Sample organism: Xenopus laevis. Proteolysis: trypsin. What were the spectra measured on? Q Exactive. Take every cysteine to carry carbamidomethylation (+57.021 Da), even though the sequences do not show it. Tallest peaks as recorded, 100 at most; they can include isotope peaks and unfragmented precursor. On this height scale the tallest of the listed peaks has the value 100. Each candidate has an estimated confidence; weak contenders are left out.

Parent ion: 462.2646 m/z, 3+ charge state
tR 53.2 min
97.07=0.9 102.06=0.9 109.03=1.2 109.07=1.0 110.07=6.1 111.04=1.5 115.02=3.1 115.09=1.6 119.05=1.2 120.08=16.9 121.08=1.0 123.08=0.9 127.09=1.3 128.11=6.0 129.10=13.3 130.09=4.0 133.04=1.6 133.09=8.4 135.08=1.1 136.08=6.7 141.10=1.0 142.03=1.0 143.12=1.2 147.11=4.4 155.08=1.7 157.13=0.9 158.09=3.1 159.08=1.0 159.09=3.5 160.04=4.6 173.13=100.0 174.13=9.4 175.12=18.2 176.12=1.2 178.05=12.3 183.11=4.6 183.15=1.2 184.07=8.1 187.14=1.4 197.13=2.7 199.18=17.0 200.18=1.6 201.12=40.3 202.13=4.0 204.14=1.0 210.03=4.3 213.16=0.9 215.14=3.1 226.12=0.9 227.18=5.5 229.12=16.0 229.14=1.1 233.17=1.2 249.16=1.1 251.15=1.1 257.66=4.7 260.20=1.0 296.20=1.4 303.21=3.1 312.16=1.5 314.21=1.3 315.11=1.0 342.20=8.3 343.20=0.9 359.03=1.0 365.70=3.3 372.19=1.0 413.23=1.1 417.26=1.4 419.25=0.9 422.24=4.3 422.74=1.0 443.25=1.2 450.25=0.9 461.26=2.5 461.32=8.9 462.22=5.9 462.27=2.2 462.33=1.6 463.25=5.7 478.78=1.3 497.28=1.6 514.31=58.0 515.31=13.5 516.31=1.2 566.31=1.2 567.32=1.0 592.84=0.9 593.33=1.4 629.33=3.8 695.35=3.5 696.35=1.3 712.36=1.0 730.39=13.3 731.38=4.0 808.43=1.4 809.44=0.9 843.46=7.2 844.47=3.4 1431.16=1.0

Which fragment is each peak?
175.12: y1
303.21: y2
417.26: y3
514.31: y4
257.66: y4²⁺
629.33: y5
730.39: y6
365.70: y6²⁺
843.46: y7
422.24: y7²⁺
478.78: y8²⁺
592.84: y10²⁺
201.12: b2
314.21: b3
158.09: y1-NH3
497.28: y4-NH3
413.23: y7-H2O²⁺
183.11: b2-H2O
296.20: b3-H2O
173.13: a2
187.14: LT-CO internal
197.13: LT-H2O internal
199.18: LL-CO internal
215.14: LT internal
227.18: LL internal
229.12: LD internal
342.20: LLD internal
443.25: DILT internal
174.13: a2 iso1
176.12: y1 iso1
200.18: LL-CO internal iso1
202.13: b2 iso1
422.74: y7²⁺ iso1
515.31: y4 iso1
593.33: y10²⁺ iso1
731.38: y6 iso1
844.47: y7 iso1

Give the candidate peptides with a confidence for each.
SLLDILTDPNKR, 0.99

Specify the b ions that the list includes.
b2 and b3.

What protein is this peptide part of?
Mediator of RNA polymerase II transcription subunit 15 (med15, Q6NS15), residues 557 to 568 (not unique: other genes encoding it, 4).

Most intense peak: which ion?
The ion a2 gives the peak at m/z 173.13; it corresponds to the first 2 residues (SL), charge 1+, minus CO.